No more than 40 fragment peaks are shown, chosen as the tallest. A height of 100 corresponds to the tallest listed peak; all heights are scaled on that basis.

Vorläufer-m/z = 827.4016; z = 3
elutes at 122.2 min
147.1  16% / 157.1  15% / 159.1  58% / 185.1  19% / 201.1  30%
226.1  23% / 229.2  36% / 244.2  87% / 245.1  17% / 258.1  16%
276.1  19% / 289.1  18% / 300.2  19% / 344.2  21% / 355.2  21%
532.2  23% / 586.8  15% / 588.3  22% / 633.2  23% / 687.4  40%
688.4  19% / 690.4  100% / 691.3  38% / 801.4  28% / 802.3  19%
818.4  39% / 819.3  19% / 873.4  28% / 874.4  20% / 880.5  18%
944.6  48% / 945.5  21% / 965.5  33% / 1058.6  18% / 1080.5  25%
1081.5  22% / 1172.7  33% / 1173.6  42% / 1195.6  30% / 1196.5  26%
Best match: KLAGAM(+15.99)VWALDLDDFQGTC(+57.02)QPK, confident, 99%
Molecular formula: C109H170N28O34S2
Error: -1.9 ppm
Share of listed intensity explained: 77%
Bonds covered: 15 of 21
Protein: Chitinase-3-like protein 1 (Chi3l1, Q61362)
Residues: 354-375
Species: Mus musculus
Neutral mass: 2479.183 Da
Order taken from the database: K1-A3, G4-M6, L10-D11, C19-Q20
What each peak is: 147.1 y1; 157.1 b3^2+; 159.1 immonium W; 226.1 y2-H2O; 244.2 y2; 344.2 b7^2+; 355.2 y3-NH3; 532.2 y4; 586.8 b11^2+; 588.3 b6; 633.2 y5; 687.4 b7; 688.4 b7 M+1; 690.4 y6; 691.3 y6 M+1; 801.4 y7-NH3; 802.3 y7-NH3 M+1; 818.4 y7; 819.3 y7 M+1; 873.4 b8; 874.4 b8 M+1; 944.6 b9; 945.5 b9 M+1; 965.5 y8; 1080.5 y9; 1172.7 b11; 1195.6 y10; 1196.5 y10 M+1

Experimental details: Sample: Mus musculus. Digest: trypsin. MS2 resolution: low (0.5 m/z tolerance).